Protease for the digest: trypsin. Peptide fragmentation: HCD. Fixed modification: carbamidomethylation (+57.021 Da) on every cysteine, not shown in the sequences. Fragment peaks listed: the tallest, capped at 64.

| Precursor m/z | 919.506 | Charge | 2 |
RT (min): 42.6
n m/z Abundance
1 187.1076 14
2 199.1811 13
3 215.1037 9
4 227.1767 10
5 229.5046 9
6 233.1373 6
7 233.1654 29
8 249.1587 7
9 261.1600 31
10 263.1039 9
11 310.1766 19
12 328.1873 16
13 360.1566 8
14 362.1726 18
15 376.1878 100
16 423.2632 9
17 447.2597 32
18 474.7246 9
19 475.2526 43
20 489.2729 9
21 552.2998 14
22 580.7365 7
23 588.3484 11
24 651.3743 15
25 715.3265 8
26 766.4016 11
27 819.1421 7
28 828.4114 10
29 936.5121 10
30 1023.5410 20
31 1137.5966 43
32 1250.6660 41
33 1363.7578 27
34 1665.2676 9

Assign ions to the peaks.
y2	310.1766
y3	423.2632
y4	552.2998
y5	651.3743
y6	766.4016
y8	936.5121
y9	1023.5410
y10	1137.5966
y11	1250.6660
y12	1363.7578
b2	261.1600
b3	376.1878
b4	475.2526
b5	588.3484
a2	233.1654
a4	447.2597
int DV-CO	187.1076
int II-CO	199.1811
int DV	215.1037
int II	227.1767
int FD	263.1039
int DVI	328.1873
int FDV	362.1726

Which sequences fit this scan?
LFDVIINSAVDVEIYK
Probability: 0.99
Alternative assignments: none in contention

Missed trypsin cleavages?
No.

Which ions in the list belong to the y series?
y2, y3, y4, y5, y6, y8, y9, y10, y11 and y12.

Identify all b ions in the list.
b2, b3, b4 and b5.